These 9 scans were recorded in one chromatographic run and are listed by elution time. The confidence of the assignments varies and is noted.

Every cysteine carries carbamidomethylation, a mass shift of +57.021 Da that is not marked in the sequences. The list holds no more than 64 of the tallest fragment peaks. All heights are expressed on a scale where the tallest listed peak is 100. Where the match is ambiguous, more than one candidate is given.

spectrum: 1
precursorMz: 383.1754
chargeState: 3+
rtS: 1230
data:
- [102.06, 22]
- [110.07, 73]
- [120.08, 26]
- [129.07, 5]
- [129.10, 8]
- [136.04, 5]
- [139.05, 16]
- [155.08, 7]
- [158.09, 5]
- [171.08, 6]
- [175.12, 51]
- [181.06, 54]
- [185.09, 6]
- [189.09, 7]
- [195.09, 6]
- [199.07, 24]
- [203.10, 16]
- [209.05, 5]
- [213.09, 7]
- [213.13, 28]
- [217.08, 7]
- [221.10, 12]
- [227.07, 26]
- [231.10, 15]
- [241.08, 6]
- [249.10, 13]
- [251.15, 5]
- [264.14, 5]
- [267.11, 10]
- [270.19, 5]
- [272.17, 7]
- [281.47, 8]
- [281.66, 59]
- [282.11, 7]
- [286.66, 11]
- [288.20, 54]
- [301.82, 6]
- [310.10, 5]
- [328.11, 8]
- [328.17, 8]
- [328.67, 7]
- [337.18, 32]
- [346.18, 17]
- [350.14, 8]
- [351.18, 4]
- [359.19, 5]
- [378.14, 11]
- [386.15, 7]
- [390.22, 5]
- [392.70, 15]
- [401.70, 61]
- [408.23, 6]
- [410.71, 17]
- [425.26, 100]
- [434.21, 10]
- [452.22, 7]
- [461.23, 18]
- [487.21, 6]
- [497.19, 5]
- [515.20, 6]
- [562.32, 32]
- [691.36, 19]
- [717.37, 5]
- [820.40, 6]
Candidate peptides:
- ED[Dehydrated]TEEHHLR (70%)
- E[Dehydrated]DTEEHHLR (15%)
Same sequence; the site is what is uncertain.
Peak identities under the best match: 102.06 a1, 110.07 immonium H, 158.09 y1-NH3, 175.12 y1, 199.07 a2, 203.10 internal-TE-CO, 209.05 b2-H2O, 213.09 internal-TE-H2O, 213.13 y3++, 227.07 b2, 231.10 internal-TE, 249.10 internal-EH-H2O, 251.15 internal-HL, 267.11 internal-EH, 270.19 y2-H2O, 281.66 y4++, 288.20 y2, 310.10 b3-H2O, 328.11 b3, 337.18 y5-H2O++, 346.18 y5++, 401.70 y6-H2O++, 408.23 y3-NH3, 410.71 y6++, 425.26 y3, 452.22 y7-H2O++, 461.23 y7++, 487.21 b8++, 562.32 y4, 691.36 y5, 820.40 y6

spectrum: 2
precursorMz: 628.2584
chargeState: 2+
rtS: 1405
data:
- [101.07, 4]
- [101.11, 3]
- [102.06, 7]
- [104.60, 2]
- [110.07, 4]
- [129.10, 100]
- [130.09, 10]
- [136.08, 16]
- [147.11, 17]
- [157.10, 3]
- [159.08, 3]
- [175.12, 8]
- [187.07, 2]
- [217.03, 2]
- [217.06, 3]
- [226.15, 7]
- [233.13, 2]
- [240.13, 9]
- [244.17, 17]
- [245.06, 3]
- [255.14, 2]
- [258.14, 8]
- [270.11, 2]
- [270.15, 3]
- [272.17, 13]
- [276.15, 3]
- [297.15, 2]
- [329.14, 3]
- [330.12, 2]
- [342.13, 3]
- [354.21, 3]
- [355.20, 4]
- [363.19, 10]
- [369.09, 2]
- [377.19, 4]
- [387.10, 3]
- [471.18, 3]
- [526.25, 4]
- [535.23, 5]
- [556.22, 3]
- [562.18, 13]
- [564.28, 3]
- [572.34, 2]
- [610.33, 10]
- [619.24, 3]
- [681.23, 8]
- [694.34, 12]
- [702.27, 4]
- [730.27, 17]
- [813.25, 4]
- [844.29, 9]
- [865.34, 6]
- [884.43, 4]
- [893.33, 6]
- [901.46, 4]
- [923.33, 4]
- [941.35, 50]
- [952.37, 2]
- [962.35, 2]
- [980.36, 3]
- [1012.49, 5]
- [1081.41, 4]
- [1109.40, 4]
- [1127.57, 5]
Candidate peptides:
- M[Oxidation]D[Dehydrated]STEPAYSEK (70%)
- M[Oxidation]DSTE[Dehydrated]PAYSEK (5%)
- M[Oxidation]DS[Dehydrated]TEPAYSEK (5%)
- M[Oxidation]DST[Dehydrated]EPAYSEK (5%)
Same sequence; the site is what is uncertain.
Peak identities under the best match: 101.11 immonium K, 102.06 immonium E, 129.10 y1-H2O, 130.09 y1-NH3, 136.08 immonium Y, 147.11 y1, 217.06 a2, 245.06 b2, 258.14 y2-H2O, 276.15 y2, 363.19 y3, 526.25 y4, 562.18 b5, 694.34 y6, 702.27 a7, 730.27 b7, 865.34 a8, 893.33 b8, 952.37 a9, 962.35 b9-H2O, 980.36 b9, 1081.41 a10, 1109.40 b10

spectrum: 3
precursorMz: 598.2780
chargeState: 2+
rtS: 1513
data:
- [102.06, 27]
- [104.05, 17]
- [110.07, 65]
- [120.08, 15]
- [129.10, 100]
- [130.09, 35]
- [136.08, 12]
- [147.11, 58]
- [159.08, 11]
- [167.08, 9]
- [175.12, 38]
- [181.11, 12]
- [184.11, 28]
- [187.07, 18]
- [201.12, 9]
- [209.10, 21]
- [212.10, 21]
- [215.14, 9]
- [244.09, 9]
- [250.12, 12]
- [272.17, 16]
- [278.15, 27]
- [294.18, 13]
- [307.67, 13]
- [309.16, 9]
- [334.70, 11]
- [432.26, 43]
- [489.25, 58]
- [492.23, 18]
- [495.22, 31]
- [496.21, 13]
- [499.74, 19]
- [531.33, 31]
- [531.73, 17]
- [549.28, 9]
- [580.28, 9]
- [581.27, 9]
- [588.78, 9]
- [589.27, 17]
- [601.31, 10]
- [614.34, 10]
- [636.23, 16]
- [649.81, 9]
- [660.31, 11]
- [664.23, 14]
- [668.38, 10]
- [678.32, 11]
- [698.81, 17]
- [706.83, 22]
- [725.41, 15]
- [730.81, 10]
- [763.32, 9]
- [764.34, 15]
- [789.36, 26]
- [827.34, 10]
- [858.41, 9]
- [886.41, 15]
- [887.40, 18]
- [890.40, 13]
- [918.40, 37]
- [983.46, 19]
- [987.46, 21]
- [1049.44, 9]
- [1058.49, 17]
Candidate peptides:
- NPPPNADPNMK via the M+1 peak (85%)
- N[Deamidated]PPPNADPNMK (5%)
The extra dalton could be deamidation or an isotope peak.
Peak identities under the best match: 104.05 immonium M, 129.10 y1-H2O, 130.09 y1-NH3, 147.11 y1, 184.11 a2, 212.10 b2, 278.15 y2, 309.16 b3, 489.25 y4, 492.23 y9++, 495.22 internal-PPNAD, 588.78 precursor-H2O++, 589.27 precursor-H2O++ M+1, 789.36 y7, 886.41 y8, 983.46 y9

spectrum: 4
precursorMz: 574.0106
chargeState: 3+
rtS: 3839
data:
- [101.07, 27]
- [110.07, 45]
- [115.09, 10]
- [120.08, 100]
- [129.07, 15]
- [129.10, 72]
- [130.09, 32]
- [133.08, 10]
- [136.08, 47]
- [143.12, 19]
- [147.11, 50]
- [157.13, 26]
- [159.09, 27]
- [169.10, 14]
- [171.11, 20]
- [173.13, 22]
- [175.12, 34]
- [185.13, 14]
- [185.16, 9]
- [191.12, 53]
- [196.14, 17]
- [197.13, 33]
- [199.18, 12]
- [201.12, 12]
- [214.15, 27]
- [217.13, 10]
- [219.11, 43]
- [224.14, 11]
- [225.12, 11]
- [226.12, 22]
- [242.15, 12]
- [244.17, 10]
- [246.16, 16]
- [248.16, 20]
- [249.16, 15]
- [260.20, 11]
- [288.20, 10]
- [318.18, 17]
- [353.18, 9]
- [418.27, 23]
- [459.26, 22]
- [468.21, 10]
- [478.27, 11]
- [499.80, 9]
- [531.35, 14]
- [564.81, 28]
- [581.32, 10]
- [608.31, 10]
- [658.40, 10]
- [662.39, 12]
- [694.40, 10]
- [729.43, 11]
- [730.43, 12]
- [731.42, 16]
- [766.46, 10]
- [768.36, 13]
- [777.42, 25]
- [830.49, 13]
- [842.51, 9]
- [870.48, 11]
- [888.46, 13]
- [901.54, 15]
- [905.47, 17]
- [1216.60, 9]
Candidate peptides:
- PQVINAALALAAKPQSK (85%)
Peak identities: 101.07 immonium Q, 129.10 y1-H2O, 130.09 y1-NH3, 147.11 y1, 226.12 b2, 459.26 y4, 658.40 y6, 694.40 b7, 729.43 y7, 842.51 y8

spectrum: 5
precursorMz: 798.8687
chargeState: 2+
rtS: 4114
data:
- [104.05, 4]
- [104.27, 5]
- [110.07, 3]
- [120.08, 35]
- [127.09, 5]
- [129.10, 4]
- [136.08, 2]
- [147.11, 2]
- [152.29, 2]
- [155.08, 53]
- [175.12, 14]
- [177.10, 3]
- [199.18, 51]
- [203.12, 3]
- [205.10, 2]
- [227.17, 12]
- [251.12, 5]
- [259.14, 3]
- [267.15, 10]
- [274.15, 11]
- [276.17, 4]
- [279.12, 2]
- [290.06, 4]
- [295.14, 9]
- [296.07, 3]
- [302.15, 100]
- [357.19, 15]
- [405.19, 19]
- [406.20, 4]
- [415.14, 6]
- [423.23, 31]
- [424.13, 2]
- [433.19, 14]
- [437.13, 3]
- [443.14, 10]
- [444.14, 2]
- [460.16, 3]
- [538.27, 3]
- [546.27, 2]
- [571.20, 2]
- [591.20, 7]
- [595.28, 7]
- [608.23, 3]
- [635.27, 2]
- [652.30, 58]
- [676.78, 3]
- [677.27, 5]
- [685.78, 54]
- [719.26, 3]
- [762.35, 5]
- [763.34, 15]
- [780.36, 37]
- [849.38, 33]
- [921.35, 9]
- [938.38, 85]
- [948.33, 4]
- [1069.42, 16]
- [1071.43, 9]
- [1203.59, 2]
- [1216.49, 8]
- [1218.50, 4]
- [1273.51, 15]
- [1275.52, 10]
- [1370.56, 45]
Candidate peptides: no confident match

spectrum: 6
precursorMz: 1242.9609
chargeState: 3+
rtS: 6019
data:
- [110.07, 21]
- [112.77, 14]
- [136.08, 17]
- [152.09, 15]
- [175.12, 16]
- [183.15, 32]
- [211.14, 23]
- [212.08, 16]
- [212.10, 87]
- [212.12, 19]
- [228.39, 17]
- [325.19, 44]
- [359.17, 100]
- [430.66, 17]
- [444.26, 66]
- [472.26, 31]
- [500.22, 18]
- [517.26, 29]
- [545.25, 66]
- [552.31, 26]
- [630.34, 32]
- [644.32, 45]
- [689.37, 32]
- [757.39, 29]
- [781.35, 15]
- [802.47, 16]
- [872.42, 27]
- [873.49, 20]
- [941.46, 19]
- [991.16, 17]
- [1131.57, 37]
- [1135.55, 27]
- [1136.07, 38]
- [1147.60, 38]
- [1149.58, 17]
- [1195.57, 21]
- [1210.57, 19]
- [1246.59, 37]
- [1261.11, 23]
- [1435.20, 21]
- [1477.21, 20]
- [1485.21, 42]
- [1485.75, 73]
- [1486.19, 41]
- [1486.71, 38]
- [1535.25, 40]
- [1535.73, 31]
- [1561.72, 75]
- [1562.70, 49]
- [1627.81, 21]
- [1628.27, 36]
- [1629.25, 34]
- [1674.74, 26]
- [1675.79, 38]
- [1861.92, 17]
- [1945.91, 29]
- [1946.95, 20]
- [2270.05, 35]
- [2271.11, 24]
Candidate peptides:
- IPNFWVTTFVNHPQVSALLGEEDEEALHYLTR via the M+1 peak (75%)
- IPNFWVTTFVNHPQ[Deamidated]VSALLGEEDEEALHYLTR (5%)
The extra dalton could be deamidation or an isotope peak.
Peak identities under the best match: 110.07 immonium H, 136.08 immonium Y, 175.12 y1, 183.15 a2, 211.14 b2, 325.19 b3, 359.17 internal-PNF, 444.26 a4, 472.26 b4, 545.25 internal-PNFW, 552.31 y4, 644.32 internal-PNFWV, 689.37 y5, 757.39 b6, 781.35 y13++, 802.47 y6, 873.49 y7, 1131.57 y9, 1135.55 y20++, 1195.57 y21-NH3++, 1246.59 y10, 1261.11 y22++, 1485.21 y26++, 1561.72 y13, 1627.81 y28++

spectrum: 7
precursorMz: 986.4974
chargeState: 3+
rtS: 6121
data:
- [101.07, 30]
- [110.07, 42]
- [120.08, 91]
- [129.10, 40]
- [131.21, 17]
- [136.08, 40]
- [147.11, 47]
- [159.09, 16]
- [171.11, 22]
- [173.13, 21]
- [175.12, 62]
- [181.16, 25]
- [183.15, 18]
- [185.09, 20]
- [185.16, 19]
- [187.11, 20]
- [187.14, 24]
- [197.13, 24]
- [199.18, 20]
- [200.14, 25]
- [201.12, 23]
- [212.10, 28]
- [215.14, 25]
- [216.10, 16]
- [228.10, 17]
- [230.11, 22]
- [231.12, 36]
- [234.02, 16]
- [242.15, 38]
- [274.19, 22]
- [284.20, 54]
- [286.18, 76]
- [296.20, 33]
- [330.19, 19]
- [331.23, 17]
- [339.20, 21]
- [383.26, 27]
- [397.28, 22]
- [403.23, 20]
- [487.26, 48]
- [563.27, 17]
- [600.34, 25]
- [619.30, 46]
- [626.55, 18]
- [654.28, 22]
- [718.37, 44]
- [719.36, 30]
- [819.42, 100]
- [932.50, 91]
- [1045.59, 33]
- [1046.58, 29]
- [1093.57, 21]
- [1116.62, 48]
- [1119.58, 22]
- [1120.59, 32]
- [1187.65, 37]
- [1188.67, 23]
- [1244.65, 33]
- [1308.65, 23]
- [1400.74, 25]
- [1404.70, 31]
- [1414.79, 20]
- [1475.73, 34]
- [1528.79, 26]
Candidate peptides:
- NCDKFEVNTQSVAYLAALLTVSEEVR via the M+1 peak (75%)
- N[Deamidated]CDKFEVNTQSVAYLAALLTVSEEVR (10%)
The extra dalton could be deamidation or an isotope peak.
Peak identities under the best match: 101.07 immonium Q, 120.08 immonium F, 136.08 immonium Y, 175.12 y1, 274.19 y2, 403.23 y3, 619.30 y5, 718.37 y6, 819.42 y7, 932.50 y8, 1045.59 y9, 1116.62 y10, 1187.65 y11

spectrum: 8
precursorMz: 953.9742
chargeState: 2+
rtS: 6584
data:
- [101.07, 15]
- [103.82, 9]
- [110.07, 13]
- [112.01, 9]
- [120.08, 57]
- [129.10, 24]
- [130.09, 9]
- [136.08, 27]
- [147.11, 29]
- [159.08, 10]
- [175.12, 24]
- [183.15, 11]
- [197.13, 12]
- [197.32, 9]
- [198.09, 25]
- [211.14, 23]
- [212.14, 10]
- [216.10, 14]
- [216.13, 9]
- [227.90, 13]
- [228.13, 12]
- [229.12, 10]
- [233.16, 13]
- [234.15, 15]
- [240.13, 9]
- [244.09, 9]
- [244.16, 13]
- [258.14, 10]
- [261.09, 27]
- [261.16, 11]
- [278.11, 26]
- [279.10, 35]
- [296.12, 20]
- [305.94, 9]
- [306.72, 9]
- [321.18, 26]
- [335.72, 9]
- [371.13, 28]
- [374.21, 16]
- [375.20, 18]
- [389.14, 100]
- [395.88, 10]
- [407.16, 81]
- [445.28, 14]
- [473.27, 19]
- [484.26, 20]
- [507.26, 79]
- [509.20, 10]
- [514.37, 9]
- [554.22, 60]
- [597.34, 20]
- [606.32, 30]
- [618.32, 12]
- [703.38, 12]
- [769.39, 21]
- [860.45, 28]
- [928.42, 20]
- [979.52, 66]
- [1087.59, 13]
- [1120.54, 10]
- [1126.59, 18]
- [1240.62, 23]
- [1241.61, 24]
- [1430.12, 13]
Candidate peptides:
- [Formyl]-YSQFINFPIYVWSSK (90%)
Peak identities: 101.07 immonium Q, 120.08 immonium F, 129.10 y1-H2O, 130.09 y1-NH3, 136.08 immonium Y, 147.11 y1, 183.15 internal-PI-CO, 198.09 internal-SQ-H2O, 211.14 internal-PI, 216.10 internal-SQ, 216.13 y2-H2O, 228.13 internal-IN, 233.16 internal-FI-CO, 234.15 y2, 261.09 b2-H2O, 261.16 internal-FI, 279.10 b2, 321.18 y3, 374.21 internal-PIY, 375.20 internal-FIN, 389.14 b3-H2O, 407.16 b3, 473.27 internal-PIYV, 507.26 y4, 554.22 b4, 606.32 y5, 769.39 y6, 928.42 b7, 979.52 y8, 1120.54 b9-H2O, 1126.59 y9

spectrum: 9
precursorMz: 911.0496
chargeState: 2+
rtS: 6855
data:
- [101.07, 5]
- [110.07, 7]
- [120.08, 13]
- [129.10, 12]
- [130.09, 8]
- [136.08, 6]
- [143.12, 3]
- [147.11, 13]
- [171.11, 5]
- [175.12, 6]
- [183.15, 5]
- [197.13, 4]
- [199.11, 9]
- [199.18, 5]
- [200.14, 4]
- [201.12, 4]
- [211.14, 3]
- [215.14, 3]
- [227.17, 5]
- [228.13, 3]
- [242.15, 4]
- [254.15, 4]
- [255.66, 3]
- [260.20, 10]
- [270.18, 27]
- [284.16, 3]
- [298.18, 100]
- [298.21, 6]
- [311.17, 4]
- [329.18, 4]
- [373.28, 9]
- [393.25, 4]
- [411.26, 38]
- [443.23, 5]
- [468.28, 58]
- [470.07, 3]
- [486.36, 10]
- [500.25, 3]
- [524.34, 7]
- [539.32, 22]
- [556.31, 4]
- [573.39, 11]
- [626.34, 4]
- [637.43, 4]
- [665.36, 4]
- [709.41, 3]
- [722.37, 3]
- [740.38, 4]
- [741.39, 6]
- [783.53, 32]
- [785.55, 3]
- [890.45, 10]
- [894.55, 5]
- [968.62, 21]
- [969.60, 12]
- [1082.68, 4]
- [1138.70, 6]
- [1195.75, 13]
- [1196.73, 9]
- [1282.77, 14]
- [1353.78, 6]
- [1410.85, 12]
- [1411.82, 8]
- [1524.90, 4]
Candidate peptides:
- [Formyl]-VAVLGASGGIGQPLSLLLK (90%)
Peak identities: 101.07 immonium Q, 129.10 y1-H2O, 130.09 y1-NH3, 147.11 y1, 171.11 a2, 183.15 internal-PL-CO, 199.11 b2, 199.18 internal-LL-CO, 201.12 internal-LS, 211.14 internal-PL, 227.17 internal-LL, 228.13 internal-GGI, 242.15 internal-LGA, 260.20 y2, 270.18 a3, 298.18 b3, 329.18 internal-LGAS, 373.28 y3, 393.25 b4-H2O, 411.26 b4, 468.28 b5, 486.36 y4, 524.34 internal-PLSLL, 539.32 b6, 573.39 y5, 626.34 b7, 665.36 b8-H2O, 722.37 b9-H2O, 740.38 b9, 783.53 y7, 968.62 y9, 1138.70 y11, 1195.75 y12, 1282.77 y13, 1410.85 y15

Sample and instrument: Biological source: Homo sapiens. Experimental condition: strain: VCaP; material: prostate cancer cell line. Peptides were produced with trypsin as the protease. The mass spectrometer used was Q Exactive Plus, with HCD as the fragmentation method.